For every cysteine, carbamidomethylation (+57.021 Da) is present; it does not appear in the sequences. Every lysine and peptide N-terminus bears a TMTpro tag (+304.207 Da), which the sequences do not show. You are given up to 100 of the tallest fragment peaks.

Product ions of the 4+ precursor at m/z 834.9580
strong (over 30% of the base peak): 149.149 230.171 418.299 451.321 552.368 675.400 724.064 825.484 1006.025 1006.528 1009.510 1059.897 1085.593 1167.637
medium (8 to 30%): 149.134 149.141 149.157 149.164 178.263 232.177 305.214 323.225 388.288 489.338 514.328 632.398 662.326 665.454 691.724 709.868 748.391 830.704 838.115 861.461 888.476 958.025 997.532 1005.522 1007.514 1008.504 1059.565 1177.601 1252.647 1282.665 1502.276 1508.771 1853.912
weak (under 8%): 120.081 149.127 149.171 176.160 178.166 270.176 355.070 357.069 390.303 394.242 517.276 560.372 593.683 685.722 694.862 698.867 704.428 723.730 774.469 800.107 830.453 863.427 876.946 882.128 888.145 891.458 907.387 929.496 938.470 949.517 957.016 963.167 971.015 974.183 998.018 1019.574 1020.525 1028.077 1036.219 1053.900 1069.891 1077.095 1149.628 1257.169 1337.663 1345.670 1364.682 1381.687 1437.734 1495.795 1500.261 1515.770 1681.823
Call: LAADVGKGSSQREFN[Deamidated]GLGDCLTK
Certainty: 0.99
Runners-up: none close
Mods: deamidation on N15
Monoisotopic mass: 3335.7965 Da
Explained intensity: 44%
Protein: ADP/ATP translocase 1 (Slc25a4, P48962)
Stretches of unproven order: G6-K7, G8-S9, S10-R12, E13-F14, G16-L17, G18-D19
Matched peaks: {"immonium F": 120.08, "intact tag": 305.21, "a1": 390.30, "b1": 418.30, "y1": 451.32, "b2": 489.34, "y2": 552.37, "b3": 560.37, "b12^3+": 593.68, "b7^2+": 632.40, "y3": 665.45, "b4": 675.40, "b14^3+": 685.72, "b9^2+": 704.43, "b15^3+": 724.06, "b5": 774.47, "y4": 825.48, "p-H2O^4+": 830.45, "p-NH3^4+": 830.70, "b19^3+": 838.12, "y19^3+": 888.15, "y19^3+ isotope": 888.48, "b20^3+": 891.46, "y6": 997.53, "b14-NH3^2+": 1019.57, "b14^2+": 1028.08, "b15^2+": 1085.59, "y8-H2O": 1149.63, "y8": 1167.64, "y9": 1282.67}

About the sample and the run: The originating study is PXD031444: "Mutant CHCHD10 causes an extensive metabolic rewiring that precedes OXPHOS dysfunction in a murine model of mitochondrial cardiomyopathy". Sample source (organism): Mus musculus. Sample conditions: material: heart. The sample was digested using trypsin. The fragmentation method was HCD, and the measurements were made on Orbitrap Fusion Lumos.